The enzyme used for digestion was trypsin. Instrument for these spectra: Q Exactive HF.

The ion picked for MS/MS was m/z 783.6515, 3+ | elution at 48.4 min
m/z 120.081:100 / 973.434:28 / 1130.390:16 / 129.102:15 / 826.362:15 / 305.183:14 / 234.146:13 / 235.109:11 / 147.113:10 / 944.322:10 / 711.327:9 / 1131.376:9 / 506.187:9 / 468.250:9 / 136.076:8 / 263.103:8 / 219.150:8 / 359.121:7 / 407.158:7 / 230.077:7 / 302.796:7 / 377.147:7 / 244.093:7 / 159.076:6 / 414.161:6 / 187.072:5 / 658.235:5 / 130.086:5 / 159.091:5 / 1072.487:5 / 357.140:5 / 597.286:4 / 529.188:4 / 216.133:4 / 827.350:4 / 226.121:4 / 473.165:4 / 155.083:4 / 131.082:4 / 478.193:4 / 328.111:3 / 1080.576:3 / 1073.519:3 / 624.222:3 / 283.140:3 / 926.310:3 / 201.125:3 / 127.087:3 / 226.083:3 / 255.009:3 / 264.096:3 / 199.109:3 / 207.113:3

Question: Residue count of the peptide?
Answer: Residues: 22.

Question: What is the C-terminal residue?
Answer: K = lysine.

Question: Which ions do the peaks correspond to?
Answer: Imm-F = 120.081; a2 = 127.087; y1-H2O = 129.102; y1-NH3 = 130.086; internal AS-CO = 131.082; Imm-Y = 136.076; y1 = 147.113; b2 = 155.083; internal AS = 159.076; internal EG = 187.072; internal YA-CO = 207.113; y2-H2O = 216.133; internal NE-H2O = 226.083; internal ND = 230.077; y2 = 234.146; internal YA = 235.109; internal NE = 244.093; internal DF = 263.103; y3 = 305.183; internal PSGD = 357.140; internal DNE = 359.121; internal FDN = 377.147; internal NEY = 407.158; b5 = 414.161; y4 = 468.250; internal NEYA = 478.193; internal FDNE = 506.187; b6 = 529.188; y5 = 597.286; b7 = 658.235; y6 = 711.327; y7 = 826.362; b10-H2O = 926.310; b10 = 944.322; y8 = 973.434; y9 = 1072.487; b12 = 1130.390

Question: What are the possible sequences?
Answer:
1. GPSGDDEGNDADFVFDNEYASK: 99%

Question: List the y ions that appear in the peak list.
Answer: y1, y2, y3, y4, y5, y6, y7, y8 and y9.

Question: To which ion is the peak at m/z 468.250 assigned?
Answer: That peak, m/z 468.250, is y4: the last 4 residues (YASK), charge 1+.

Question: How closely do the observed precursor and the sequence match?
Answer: m/z (calc) = 783.6524; error = -1.1 ppm.